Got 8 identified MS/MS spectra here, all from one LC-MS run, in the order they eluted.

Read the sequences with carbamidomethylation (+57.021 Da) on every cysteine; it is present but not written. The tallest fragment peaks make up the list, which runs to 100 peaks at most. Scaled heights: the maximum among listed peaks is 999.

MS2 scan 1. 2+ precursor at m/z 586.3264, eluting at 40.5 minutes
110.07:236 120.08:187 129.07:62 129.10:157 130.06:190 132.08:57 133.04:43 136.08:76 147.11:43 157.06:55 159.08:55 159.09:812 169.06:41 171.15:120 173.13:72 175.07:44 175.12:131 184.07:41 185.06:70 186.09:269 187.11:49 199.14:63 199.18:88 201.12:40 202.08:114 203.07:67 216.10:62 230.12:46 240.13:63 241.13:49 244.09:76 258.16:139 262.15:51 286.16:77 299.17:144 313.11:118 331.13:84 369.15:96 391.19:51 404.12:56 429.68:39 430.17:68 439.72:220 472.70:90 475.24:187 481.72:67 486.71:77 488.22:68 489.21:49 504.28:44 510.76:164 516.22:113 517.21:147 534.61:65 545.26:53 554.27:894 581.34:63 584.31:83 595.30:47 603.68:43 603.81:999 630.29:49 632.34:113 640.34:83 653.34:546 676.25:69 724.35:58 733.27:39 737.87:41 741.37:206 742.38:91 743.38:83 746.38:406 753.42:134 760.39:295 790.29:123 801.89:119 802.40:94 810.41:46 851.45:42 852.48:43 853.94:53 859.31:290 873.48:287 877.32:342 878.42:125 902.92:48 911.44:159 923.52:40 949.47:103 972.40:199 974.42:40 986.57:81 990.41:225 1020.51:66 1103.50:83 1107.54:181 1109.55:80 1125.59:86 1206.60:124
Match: ANILQQLSER
Certainty: 90%
Chemical formula: C49H86N16O17
Identified fragments: b2-NH3 (169.06); y1 (175.12); b2 (186.09); b3 (299.17); y3 (391.19); y4 (504.28); y5 (632.34); y6-H2O (742.38); y6 (760.39); y7 (873.48)

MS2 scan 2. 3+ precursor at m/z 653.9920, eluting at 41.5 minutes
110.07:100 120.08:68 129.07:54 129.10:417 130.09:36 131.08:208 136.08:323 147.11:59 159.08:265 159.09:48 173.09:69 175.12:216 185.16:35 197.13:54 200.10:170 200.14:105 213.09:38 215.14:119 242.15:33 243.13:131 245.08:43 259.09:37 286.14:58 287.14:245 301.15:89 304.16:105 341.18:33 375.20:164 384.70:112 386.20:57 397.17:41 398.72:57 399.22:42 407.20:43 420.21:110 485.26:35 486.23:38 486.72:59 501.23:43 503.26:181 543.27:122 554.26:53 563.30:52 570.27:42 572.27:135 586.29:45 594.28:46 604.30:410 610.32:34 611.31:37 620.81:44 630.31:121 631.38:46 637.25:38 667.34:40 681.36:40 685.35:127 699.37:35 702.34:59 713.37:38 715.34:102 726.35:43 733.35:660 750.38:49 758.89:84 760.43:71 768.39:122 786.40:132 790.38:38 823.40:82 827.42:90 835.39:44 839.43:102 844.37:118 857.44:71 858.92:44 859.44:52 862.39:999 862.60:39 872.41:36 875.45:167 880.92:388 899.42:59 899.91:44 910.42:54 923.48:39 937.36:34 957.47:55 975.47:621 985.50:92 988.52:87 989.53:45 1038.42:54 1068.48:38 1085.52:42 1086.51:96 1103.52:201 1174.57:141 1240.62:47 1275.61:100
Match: SAQVDALTAQLEETQAER
Certainty: 99%
Chemical formula: C80H134N24O33
Identified fragments: a2 (131.08); b2 (159.08); int. TA (173.09); y1 (175.12); int. LT-H2O (197.13); int. AQ (200.10); int. LT (215.14); int. QL (242.15); int. LE (243.13); int. EE (259.09); int. VDA (286.14); b3 (287.14); int. TAQ (301.15); y2 (304.16); y3 (375.20); b4 (386.20); y4-NH3 (486.23); b5 (501.23); y4 (503.26); y9-H2O^2+ (543.27); b6-H2O (554.26); b6 (572.27); y5 (604.30); b7-H2O (667.34); b7 (685.35); y6-H2O (715.34); y6 (733.35); b8-H2O (768.39); b8 (786.40); b9-H2O (839.43); y7-H2O (844.37); b9 (857.44); y7 (862.39); y8-H2O (957.47); y8 (975.47); b10 (985.50); y9-H2O (1085.52); y9-NH3 (1086.51); y10 (1174.57); y11 (1275.61)

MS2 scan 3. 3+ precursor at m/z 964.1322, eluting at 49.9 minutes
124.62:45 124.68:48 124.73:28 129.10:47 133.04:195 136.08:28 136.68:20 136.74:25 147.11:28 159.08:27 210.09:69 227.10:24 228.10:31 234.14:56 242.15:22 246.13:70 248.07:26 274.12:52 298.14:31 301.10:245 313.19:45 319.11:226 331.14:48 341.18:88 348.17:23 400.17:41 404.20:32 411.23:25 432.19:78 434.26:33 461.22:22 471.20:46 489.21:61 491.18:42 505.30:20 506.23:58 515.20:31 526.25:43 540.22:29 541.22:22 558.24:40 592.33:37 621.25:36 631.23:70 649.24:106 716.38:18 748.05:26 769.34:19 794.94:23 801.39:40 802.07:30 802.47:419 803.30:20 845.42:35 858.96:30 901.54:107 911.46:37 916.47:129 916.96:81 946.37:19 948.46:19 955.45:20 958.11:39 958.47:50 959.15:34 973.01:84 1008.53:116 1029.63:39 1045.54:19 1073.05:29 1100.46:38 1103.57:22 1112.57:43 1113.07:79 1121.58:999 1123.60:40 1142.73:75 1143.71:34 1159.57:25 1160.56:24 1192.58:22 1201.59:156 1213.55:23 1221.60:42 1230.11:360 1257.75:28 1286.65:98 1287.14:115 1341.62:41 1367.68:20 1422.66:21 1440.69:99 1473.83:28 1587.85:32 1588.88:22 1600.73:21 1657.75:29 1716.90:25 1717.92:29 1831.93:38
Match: ASCLGCPEAIDENSEDLKVPLSASISK
Certainty: 99%
Chemical formula: C120H200N32O46S2
Identified fragments: y1-H2O (129.10); immonium C(cam) (133.04); y1 (147.11); b2 (159.08); int. PE (227.10); y2 (234.14); int. CL-CO (246.13); int. SC (248.07); int. CL (274.12); int. PEA (298.14); b3-H2O (301.10); b3 (319.11); int. CLG (331.14); a4 (404.20); int. PEAI (411.23); b4 (432.19); y4 (434.26); a5 (461.22); b5-H2O (471.20); b5 (489.21); int. CLGC (491.18); y5 (505.30); int. PEAID (526.25); y6 (592.33); a6 (621.25); b6-H2O (631.23); b6 (649.24); y8 (802.47); y16^2+ (858.96); y9 (901.54); y17^2+ (916.47); b9 (946.37); parent-NH3^3+ (958.47); y18^2+ (973.01); y19^2+ (1008.53); y10 (1029.63); y20^2+ (1073.05); y21-H2O^2+ (1112.57); y21-NH3^2+ (1113.07); y21^2+ (1121.58); y11 (1142.73); y22-H2O^2+ (1192.58); y22^2+ (1201.59); y23-NH3^2+ (1221.60); y23^2+ (1230.11); y12 (1257.75); y24^2+ (1286.65); y14 (1473.83); y15 (1587.85); y16 (1716.90); y17 (1831.93)

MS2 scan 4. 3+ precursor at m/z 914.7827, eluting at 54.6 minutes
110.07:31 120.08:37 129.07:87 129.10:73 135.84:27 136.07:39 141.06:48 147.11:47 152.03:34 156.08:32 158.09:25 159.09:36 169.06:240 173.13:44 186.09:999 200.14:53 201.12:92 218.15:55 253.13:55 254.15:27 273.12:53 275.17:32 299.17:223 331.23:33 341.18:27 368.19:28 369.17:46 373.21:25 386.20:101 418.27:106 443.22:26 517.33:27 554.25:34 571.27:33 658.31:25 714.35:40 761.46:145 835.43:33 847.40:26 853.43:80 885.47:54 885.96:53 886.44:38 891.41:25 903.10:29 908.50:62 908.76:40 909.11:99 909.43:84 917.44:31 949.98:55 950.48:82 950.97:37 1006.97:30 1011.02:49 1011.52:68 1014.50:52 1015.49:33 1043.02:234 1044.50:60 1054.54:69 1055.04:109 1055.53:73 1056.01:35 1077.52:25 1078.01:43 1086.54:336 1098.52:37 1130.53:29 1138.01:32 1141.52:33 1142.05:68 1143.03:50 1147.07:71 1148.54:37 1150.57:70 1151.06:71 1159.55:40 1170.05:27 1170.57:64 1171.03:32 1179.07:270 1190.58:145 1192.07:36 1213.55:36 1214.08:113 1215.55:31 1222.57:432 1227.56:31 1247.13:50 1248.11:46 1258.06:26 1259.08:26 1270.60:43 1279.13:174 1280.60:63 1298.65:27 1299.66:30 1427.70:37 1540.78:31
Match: GQLSGQSGEETQLEM[Oxidation]DKFPFVSLAK
Certainty: 99%
Chemical formula: C119H188N30O42S
Identified fragments: immonium F (120.08); y1-H2O (129.10); y1 (147.11); a2 (158.09); b2-NH3 (169.06); b2 (186.09); y2-H2O (200.14); y2-NH3 (201.12); y2 (218.15); int. SGQ (273.12); b3 (299.17); y3 (331.23); b4-H2O (368.19); b4-NH3 (369.17); b4 (386.20); y4 (418.27); b5 (443.22); y5 (517.33); b6-NH3 (554.25); b6 (571.27); b7 (658.31); y12^2+ (714.35); y7 (761.46); y15^2+ (885.47); parent-H2O^3+ (908.76); parent-NH3^3+ (909.11); y16^2+ (949.98); y16^2+ iso1 (950.48); y18-CH4SO^2+ (1011.02); y18-CH4SO^2+ iso1 (1011.52); y17^2+ (1014.50); y18^2+ (1043.02); y19-CH4SO^2+ (1054.54); y19-CH4SO^2+ iso1 (1055.04); y19-H2O^2+ (1077.52); y19-NH3^2+ (1078.01); y19^2+ (1086.54); y20-NH3^2+ (1142.05); y21-CH4SO^2+ (1147.07); y20^2+ (1150.57); y21-H2O^2+ (1170.05); y21-NH3^2+ (1170.57); y21^2+ (1179.07); y22-CH4SO^2+ (1190.58); y22-NH3^2+ (1214.08); y22^2+ (1222.57); y23-CH4SO^2+ (1247.13); y23-NH3^2+ (1270.60); y23^2+ (1279.13); y12 (1427.70); y13 (1540.78)

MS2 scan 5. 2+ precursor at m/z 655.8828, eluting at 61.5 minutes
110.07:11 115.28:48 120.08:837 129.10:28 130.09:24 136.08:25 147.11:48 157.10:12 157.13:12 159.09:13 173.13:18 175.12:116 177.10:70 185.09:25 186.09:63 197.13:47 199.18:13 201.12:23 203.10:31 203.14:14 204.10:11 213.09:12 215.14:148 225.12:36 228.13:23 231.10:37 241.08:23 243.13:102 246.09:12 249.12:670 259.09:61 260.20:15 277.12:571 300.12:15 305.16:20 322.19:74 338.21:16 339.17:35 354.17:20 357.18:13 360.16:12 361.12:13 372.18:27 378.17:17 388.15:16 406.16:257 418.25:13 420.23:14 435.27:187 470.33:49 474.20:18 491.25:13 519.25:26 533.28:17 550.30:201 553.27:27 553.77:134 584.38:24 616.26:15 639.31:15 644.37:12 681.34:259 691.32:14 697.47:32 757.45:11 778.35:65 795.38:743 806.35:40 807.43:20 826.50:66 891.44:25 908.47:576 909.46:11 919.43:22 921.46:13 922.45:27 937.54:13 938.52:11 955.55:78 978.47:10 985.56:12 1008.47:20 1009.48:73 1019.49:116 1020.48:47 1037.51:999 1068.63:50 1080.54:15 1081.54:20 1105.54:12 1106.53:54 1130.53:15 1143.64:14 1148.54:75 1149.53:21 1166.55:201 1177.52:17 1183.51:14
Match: ELLEELNPIIK
Certainty: 90%
Chemical formula: C60H103N13O19
Identified fragments: y1-H2O (129.10); y1-NH3 (130.09); y1 (147.11); a2 (215.14); b2-H2O (225.12); b2 (243.13); y2 (260.20); b3-H2O (338.21); y4 (470.33); y5 (584.38); y6 (697.47); y7 (826.50); b8-NH3 (921.46); y8-H2O (937.54); y8-NH3 (938.52); y8 (955.55); y9 (1068.63)

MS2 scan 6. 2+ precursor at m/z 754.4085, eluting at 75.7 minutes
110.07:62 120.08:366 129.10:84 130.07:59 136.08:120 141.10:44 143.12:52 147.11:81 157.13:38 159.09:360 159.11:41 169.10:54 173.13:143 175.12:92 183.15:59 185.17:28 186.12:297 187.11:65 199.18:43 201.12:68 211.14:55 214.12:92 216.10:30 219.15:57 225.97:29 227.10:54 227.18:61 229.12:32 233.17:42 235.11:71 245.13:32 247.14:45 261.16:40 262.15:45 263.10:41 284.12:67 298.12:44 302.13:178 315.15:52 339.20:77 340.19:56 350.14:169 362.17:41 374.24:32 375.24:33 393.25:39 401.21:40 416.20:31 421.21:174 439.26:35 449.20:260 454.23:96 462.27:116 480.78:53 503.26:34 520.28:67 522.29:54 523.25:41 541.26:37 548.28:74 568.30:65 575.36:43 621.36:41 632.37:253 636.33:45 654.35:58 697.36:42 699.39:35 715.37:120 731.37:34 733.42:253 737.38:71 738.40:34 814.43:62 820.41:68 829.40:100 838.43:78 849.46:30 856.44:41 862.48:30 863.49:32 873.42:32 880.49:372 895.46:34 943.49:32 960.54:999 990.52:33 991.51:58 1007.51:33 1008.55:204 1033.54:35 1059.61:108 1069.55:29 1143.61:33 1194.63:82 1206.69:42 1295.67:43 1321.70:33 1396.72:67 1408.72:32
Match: VSDFVPEIVEFVK
Certainty: 99%
Chemical formula: C72H110N14O21
Identified fragments: immonium F (120.08); y1-H2O (129.10); y1 (147.11); a2 (159.11); b2-H2O (169.10); b2 (187.11); b3-H2O (284.12); b3 (302.13); int. PEI (340.19); int. SDF (350.14); int. DFV (362.17); y3-H2O (375.24); y3 (393.25); a4 (421.21); int. VPEI (439.26); b4 (449.20); y8^2+ (480.78); a5 (520.28); y4 (522.29); b5 (548.28); int. PEIVE (568.30); y5 (621.36); int. PEIVEF (715.37); y7 (863.49); y8 (960.54); y9 (1059.61); y10 (1206.69); y11 (1321.70); y12 (1408.72)

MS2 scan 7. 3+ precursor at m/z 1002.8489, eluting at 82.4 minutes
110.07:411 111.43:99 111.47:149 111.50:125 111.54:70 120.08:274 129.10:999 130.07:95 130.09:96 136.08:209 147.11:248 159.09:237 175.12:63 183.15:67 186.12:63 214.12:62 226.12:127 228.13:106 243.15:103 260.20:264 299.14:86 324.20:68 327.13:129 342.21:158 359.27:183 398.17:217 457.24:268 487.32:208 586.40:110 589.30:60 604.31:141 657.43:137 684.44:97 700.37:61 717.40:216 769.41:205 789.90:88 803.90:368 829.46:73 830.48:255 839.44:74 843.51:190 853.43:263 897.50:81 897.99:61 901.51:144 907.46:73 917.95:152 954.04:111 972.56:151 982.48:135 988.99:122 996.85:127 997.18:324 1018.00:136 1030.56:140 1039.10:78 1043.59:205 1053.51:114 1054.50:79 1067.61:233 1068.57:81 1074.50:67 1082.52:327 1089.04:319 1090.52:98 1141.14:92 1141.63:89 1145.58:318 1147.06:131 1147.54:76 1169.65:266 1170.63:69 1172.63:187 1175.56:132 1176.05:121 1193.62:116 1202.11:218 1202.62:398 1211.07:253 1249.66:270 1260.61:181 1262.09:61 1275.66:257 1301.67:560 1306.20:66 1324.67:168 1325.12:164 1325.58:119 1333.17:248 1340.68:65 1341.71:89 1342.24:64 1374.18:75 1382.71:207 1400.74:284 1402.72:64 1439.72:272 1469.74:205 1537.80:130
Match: KNVDFLIAEYFEHVEEAEWAVQVLK
Certainty: 99%
Chemical formula: C141H208N32O41
Identified fragments: immonium H (110.07); immonium F (120.08); y1-H2O (129.10); y1-NH3 (130.09); immonium Y (136.08); y1 (147.11); immonium W (159.09); int. NV-CO (186.12); int. NV (214.12); b2-NH3 (226.12); int. VQ (228.13); b2 (243.15); y2 (260.20); b3-H2O (324.20); b3 (342.21); y3 (359.27); b4 (457.24); y4 (487.32); y5 (586.40); b5 (604.31); y6 (657.43); b6-NH3 (700.37); b6 (717.40); y13^2+ (769.41); b13^2+ (803.90); b7 (830.48); y7 (843.51); b14^2+ (853.43); b8 (901.51); y15^2+ (907.46); b15^2+ (917.95); y8 (972.56); b16^2+ (982.48); y16^2+ (988.99); parent-H2O^3+ (996.85); parent-NH3^3+ (997.18); b17^2+ (1018.00); b9 (1030.56); y9 (1043.59); y17^2+ (1053.51); b18^2+ (1082.52); y18^2+ (1089.04); y19^2+ (1145.58); y10 (1172.63); b19^2+ (1175.56); b10 (1193.62); y20^2+ (1202.11); y20^2+ iso1 (1202.62); b20^2+ (1211.07); b21^2+ (1260.61); y21^2+ (1275.66); y11 (1301.67); y22-NH3^2+ (1324.67); y22^2+ (1333.17); b11 (1340.68); b23^2+ (1374.18); y23^2+ (1382.71); y12 (1400.74); y24^2+ (1439.72); b12 (1469.74); y13 (1537.80)

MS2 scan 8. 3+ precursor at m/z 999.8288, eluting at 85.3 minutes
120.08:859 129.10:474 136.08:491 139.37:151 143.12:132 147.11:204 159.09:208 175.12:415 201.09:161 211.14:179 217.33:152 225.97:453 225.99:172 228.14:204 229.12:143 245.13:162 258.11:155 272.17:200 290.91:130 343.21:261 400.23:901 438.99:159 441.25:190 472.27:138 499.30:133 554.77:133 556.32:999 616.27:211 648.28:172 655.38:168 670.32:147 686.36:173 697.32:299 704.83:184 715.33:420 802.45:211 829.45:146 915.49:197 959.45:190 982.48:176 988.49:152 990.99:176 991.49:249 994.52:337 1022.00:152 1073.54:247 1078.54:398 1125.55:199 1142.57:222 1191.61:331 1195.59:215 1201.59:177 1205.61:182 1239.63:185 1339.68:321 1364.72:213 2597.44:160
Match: ATAGEADVPFITVNGSEFLEM[Oxidation]FVGVGPAR
Certainty: 90%
Chemical formula: C134H205N33O43S
Identified fragments: immonium F (120.08); y1 (175.12); int. AGE (258.11); y3 (343.21); y4 (400.23); y5 (499.30); y6 (556.32); b7 (616.27); y7 (655.38); b8-H2O (697.32); b8 (715.33); y8 (802.45); b10 (959.45); y10 (1078.54); y11 (1191.61)

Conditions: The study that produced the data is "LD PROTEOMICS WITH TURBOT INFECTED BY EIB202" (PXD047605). Taxon: Scophthalmus maximus. The sample: material: liver lipid droplets; time: 48 hours post-injection; treatment: PBS injection (control). The proteins were cleaved with trypsin. Mass spectrometer: Q Exactive HF. Fragmentation method: HCD.